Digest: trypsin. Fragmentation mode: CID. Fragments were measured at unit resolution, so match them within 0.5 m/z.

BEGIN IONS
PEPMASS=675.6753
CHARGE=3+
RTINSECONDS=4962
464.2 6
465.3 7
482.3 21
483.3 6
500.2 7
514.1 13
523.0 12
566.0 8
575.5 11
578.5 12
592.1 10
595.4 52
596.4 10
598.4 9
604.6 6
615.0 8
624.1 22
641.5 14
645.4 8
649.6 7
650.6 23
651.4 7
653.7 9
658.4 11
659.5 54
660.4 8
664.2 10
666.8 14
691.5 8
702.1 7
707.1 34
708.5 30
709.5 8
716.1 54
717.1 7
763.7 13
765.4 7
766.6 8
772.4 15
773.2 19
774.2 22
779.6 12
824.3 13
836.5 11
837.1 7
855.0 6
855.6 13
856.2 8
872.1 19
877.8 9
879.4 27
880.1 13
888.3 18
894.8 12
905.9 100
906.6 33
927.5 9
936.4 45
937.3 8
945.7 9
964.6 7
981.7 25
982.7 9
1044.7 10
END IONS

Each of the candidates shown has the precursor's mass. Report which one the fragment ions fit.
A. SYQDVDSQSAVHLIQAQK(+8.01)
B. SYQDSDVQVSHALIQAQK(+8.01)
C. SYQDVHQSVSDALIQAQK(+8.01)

C, sequence SYQDVHQSVSDALIQAQK(+8.01). The counts of b and y ions that match are 13 for A, 14 for B and 21 for C.

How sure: confident
Fragment annotation: 482.3 y4, 595.4 y5, 708.5 y6, 779.6 y7, 981.7 y9, 766.6 y14++, 824.3 y15++, 888.3 y16++, 1044.7 b9, 523.0 b9++, 624.1 b11++, 659.5 b12++, 716.1 b13++, 772.4 b14++, 836.5 b15++, 872.1 b16++, 936.4 b17++, 465.3 y4-NH3, 691.5 y6-NH3, 964.6 y9-NH3, 615.0 b11-H2O++, 707.1 b13-H2O++, 483.3 y4 isotope, 596.4 y5 isotope, 709.5 y6 isotope, 982.7 y9 isotope